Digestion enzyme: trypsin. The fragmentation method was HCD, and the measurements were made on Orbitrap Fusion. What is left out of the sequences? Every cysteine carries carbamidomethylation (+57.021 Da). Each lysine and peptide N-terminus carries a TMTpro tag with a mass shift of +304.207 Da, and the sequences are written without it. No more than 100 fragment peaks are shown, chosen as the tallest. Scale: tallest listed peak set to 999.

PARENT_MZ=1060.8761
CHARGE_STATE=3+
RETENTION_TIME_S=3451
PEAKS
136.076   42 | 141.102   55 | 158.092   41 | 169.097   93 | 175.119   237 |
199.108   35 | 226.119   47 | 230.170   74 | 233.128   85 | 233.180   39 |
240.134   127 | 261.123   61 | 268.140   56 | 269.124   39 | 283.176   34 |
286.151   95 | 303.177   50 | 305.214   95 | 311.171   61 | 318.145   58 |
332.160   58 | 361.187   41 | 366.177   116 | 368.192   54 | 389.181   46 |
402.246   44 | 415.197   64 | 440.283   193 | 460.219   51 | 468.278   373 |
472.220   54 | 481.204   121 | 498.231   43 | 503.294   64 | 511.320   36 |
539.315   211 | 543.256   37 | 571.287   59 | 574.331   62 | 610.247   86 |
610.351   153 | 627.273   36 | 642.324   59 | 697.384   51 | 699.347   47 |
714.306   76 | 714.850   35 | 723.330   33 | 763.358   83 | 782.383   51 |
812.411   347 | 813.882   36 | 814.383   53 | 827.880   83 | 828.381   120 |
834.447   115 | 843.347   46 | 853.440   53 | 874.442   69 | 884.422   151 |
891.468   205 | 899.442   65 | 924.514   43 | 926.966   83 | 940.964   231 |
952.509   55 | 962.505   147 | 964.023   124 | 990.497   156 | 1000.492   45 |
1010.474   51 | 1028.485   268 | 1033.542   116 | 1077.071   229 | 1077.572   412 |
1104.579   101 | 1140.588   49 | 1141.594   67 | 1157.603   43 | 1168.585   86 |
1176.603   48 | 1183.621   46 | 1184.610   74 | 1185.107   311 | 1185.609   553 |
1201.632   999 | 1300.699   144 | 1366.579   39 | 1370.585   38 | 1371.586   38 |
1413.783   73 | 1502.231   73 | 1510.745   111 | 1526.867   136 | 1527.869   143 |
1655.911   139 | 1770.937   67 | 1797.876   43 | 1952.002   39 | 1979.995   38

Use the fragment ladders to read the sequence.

The precursor at m/z 1060.8761, charge 3+, has a neutral mass of 3179.606 Da.

Take water plus a proton (19.018) as the start and read the y series from the C-terminus:
y1 175.119: +156.101 = R
y2 303.177: +128.058 = Q
y3 402.246: +99.069 = V
y4 503.294: +101.048 = T
y5 574.331: +71.037 = A
y7 834.447: +260.116 = a gap (could be L/I + M(+15.99), or P + Y, in either order)
y8 891.468: +57.021 = G
y9 962.505: +71.037 = A
y10 1033.542: +71.037 = A
y11 1104.579: +71.037 = A
y12 1201.632: +97.053 = P
y13 1300.699: +99.067 = V
y14 1413.783: +113.084 = L/I
y15 1526.867: +113.084 = L/I
y16 1655.911: +129.044 = E
y17 1770.937: +115.026 = D
End of the y ladder to MH+: 1409.68 = residues left unassigned

Take a proton (1.007) as the start and read the b series from the N-terminus:
b1 468.278: +467.271 = Y with the terminal +304.21
b2 539.315: +71.037 = A
b3 610.351: +71.036 = A
b4 697.384: +87.033 = S
b5 812.411: +115.027 = D
b6 899.442: +87.031 = S
b7 1028.485: +129.043 = E
b? 1979.995: +951.510 = residues left unassigned

b 1028.485 plus y 1770.937 differs from the neutral mass plus two protons by 382.20 = residues left unassigned

Reading, N- to C-terminus: YAASDSE<382.20>DELLVPAAAG<260.116>ATVQR (unresolved stretches are given as masses). Mass does not tell L from I, so L stands for either.

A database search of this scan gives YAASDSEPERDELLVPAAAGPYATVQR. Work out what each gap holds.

382.20 Da is PER, whose residues add up to 382.196.
260.116 Da is PY, whose residues add up to 260.116.
The peptide's calculated mass is 3179.606 Da.

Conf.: secure
Peak assignments: 136.076: imm. Y | 141.102: int(PA-28) | 158.092: y1-17 | 169.097: int(PA) | 175.119: y1 | 226.119: int(AGP) | 233.128: int(PY-28) | 240.134: int(PAA) | 261.123: int(PY) | 286.151: y2-17 | 303.177: y2 | 305.214: tag ion | 311.171: int(PAAA) | 318.145: int(GPY) | 332.160: int(PYA) | 368.192: int(PAAAG) | 389.181: int(AGPY) | 402.246: y3 | 440.283: a1 | 468.278: b1 | 498.231: int(PERD) | 503.294: y4 | 511.320: a2 | 539.315: b2 | 574.331: y5 | 610.351: b3 | 627.273: int(PERDE) | 697.384: b4 | 763.358: b11(2+) | 812.411: b5 | 827.880: b12(2+) | 828.381: b12(2+) 13C | 834.447: y7 | 874.442: y8-17 | 884.422: b13(2+) | 891.468: y8 | 899.442: b6 | 940.964: b14(2+) | 962.505: y9 | 964.023: y18(2+) | 990.497: b15(2+) | 1000.492: a7 | 1010.474: b7-18 | 1028.485: b7 | 1033.542: y10 | 1077.071: y20(2+) | 1077.572: y20(2+) 13C | 1104.579: y11 | 1141.594: y21(2+) | 1176.603: y22-17(2+) | 1183.621: y12-18 | 1184.610: y12-17 | 1185.107: y22(2+) | 1185.609: y22(2+) 13C | 1201.632: y12 | 1300.699: y13 | 1413.783: y14 | 1526.867: y15 | 1527.869: y15 13C | 1655.911: y16 | 1770.937: y17 | 1952.002: a15 | 1979.995: b15